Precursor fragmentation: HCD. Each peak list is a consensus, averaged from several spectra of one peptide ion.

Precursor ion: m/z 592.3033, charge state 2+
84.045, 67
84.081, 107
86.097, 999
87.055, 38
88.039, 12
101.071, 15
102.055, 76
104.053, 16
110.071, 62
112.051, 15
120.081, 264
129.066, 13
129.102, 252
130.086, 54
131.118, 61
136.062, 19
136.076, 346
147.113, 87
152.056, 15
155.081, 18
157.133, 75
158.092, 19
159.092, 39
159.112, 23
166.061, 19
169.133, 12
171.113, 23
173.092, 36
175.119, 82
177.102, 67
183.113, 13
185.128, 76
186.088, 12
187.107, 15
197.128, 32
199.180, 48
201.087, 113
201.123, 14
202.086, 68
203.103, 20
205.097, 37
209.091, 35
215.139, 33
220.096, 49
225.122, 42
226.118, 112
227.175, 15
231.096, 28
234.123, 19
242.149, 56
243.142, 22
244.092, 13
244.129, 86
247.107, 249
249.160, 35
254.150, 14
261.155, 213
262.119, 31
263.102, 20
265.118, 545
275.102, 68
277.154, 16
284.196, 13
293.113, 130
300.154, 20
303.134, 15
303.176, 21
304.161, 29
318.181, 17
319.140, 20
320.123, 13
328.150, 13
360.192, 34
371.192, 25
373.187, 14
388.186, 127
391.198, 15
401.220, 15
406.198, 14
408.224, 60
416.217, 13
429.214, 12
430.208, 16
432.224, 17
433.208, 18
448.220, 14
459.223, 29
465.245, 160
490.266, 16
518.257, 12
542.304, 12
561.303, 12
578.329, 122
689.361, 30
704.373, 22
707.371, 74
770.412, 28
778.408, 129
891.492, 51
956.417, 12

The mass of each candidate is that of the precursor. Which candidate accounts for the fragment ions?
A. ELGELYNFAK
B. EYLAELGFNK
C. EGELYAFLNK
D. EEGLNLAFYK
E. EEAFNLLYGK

Option B, EYLAELGFNK.

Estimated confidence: near certain
Marked peaks:
- immonium L/I, 86.097
- a2, 265.118
- immonium Y, 136.076
- immonium F, 120.081
- y1-18, 129.102
- y2, 261.155
- y4, 465.245
- b2, 293.113
- y7, 778.408
- b3-18, 388.186
- y5, 578.329
- int. AE, 201.087
- immonium K-17, 84.081
- y1, 147.113
- y2-17, 244.129
- a1, 102.055
- int. LA, 185.128
- int. LA-28, 157.133
- y6, 707.371
- b2-18, 275.102
- immonium E-18, 84.045
- int. GF-28, 177.102
- y3, 408.224
- y1-17, 130.086
- y8, 891.492
- immonium N, 87.055
- int. GF, 205.097
- int. AE-28, 173.092
- int. YL-28, 249.160
- int. FN, 262.119
- y6-18, 689.361
- b4-18, 459.223
- int. AELG, 371.192
- int. LG, 171.113
- y2-18, 243.142
- int. ELG, 300.154
- int. GFN, 319.140
- int. FN-28, 234.123
- int. LGF, 318.181
- int. LGFN, 432.224
- int. YL, 277.154
- y3-17, 391.198
- y4-17, 448.220
- b3, 406.198
- y5-17, 561.303